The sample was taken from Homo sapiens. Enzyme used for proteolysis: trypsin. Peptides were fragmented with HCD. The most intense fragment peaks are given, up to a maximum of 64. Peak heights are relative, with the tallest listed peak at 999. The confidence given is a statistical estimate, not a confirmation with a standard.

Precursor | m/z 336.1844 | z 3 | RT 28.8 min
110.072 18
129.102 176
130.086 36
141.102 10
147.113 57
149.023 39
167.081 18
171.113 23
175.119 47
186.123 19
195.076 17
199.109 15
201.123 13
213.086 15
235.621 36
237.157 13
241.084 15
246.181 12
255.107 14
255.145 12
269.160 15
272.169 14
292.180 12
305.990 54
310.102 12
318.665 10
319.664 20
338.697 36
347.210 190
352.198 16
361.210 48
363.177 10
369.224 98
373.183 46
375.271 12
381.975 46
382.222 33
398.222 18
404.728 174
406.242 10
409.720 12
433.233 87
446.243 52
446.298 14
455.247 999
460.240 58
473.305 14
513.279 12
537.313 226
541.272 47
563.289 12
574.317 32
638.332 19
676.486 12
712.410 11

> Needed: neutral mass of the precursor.
First m/z − 1.00728, then × 3: 1005.531 Da.

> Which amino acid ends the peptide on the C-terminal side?
Arginine (R)

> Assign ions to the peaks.
a2 = 171.11; y1 = 175.12; b2 = 199.11; b4^2 = 235.62; y2-NH3 = 255.15; y5^2 = 269.16; y2 = 272.17; b6^2 = 319.66; y6-NH3^2 = 338.70; y6^2 = 347.21; y3-NH3 = 352.20; y3 = 369.22; internal TDR = 373.18; y7^2 = 404.73; y8-H2O^2 = 446.24; y8^2 = 455.25; y5 = 537.31; b6 = 638.33

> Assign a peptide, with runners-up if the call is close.
PTDRPAPPR [99%]

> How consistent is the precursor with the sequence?
Theoretical m/z 336.1858; mass error -4.2 ppm.

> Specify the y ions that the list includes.
y1, y2, y3, y5, y6, y7 and y8.

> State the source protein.
Protein LSM14 homolog B (LSM14B, Q9BX40), residues 52 to 60.